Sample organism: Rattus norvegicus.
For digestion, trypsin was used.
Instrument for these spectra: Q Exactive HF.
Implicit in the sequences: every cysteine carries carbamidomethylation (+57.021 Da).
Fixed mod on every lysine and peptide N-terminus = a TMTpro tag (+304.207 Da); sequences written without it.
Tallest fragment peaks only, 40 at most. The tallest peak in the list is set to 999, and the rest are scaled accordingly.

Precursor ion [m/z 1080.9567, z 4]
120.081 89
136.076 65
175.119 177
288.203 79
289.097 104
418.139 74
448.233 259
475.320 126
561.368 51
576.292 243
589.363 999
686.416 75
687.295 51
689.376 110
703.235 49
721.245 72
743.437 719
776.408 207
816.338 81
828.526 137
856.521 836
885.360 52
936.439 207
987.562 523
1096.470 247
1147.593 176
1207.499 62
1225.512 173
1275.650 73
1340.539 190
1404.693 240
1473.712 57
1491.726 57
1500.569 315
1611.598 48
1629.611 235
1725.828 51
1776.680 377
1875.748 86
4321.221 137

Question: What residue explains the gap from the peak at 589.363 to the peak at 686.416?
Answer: A difference of 97.053 is observed; it matches proline (P), residue mass 97.053.

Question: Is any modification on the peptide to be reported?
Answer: No reportable modification.

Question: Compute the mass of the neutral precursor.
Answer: 4319.798 Da; that is (m/z − 1.00728) times 4.

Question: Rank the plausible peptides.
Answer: GLNPGLMCQESYACSGTDEAVFECDECCSLQCLR, probability 0.99

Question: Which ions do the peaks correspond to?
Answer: 175.119 [y1], 288.203 [y2], 448.233 [y3], 576.292 [y4], 689.376 [y5], 776.408 [y6], 936.439 [y7], 1096.470 [y8], 1225.512 [y9], 1340.539 [y10], 1500.569 [y11], 1629.611 [y12], 1776.680 [y13], 1875.748 [y14], 475.320 [b2], 589.363 [b3], 686.416 [b4], 743.437 [b5], 856.521 [b6], 987.562 [b7], 1147.593 [b8], 1275.650 [b9], 1404.693 [b10], 1491.726 [b11], 1725.828 [b13], 1207.499 [y9-H2O], 1611.598 [y12-H2O], 1473.712 [b11-H2O], 561.368 [a3], 828.526 [a6], 289.097 [internal-CQ], 418.139 [internal-CQE], 687.295 [internal-PGLMCQ], 120.081 [immonium F], 136.076 [immonium Y]

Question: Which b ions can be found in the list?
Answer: b2, b3, b4, b5, b6, b7, b8, b9, b10, b11 and b13.

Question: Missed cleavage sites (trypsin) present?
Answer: Missed cleavages: none.

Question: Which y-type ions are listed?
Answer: y1, y2, y3, y4, y5, y6, y7, y8, y9, y10, y11, y12, y13 and y14.